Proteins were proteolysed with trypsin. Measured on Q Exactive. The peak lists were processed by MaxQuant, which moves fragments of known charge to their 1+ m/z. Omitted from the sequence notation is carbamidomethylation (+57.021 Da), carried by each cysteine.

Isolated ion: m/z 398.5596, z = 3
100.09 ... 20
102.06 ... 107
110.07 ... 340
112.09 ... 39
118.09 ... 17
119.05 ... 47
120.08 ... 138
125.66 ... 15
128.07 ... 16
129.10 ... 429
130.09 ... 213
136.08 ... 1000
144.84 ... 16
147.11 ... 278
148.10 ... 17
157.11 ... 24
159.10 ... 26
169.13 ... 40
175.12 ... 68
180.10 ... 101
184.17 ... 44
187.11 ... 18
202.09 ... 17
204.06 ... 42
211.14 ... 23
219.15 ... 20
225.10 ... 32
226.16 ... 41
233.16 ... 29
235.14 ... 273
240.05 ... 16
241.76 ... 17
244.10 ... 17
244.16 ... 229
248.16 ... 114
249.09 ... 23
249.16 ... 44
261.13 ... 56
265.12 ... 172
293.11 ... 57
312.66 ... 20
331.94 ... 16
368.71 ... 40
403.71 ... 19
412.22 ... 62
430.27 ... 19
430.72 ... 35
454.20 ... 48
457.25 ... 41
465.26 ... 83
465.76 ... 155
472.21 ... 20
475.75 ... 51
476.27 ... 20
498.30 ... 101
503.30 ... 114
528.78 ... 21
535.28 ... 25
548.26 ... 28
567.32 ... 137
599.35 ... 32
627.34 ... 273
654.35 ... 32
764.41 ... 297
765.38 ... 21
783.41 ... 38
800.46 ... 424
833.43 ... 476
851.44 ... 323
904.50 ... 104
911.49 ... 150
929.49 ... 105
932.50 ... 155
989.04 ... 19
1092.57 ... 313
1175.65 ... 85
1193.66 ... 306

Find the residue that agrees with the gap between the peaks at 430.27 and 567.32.
The gap is 137.05, which matches histidine (H), residue mass 137.06.

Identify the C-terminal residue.
K = lysine.

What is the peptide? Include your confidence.
RIEVEHSVPK (near certain, 99%)

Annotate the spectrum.
b7-18 at 833.43; y1-18 at 129.10; immonium H at 110.07; b7 at 851.44; precursor at 1193.66; b6 at 764.41; y1 at 147.11; b5 at 627.34; y2 at 244.16; y1-17 at 130.09; b8-18 at 932.50; y5 at 567.32; immonium E at 102.06; b4 at 498.30; b8(2+) at 475.75; y2-18 at 226.16; immonium R-17 at 112.09; a5 at 599.35; y4 at 430.27

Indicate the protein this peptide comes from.
Insulin-like growth factor 2 mRNA-binding protein 1 (igf2bp1, Q08CK7), residues 67 to 76.

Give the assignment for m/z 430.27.
At m/z 430.27 the ion is y4, which denotes the last 4 residues (SVPK), charge 1+.

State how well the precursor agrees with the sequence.
The m/z calculates to 398.5594, so the error is +0.5 ppm.

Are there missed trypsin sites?
After R1; 1 in total.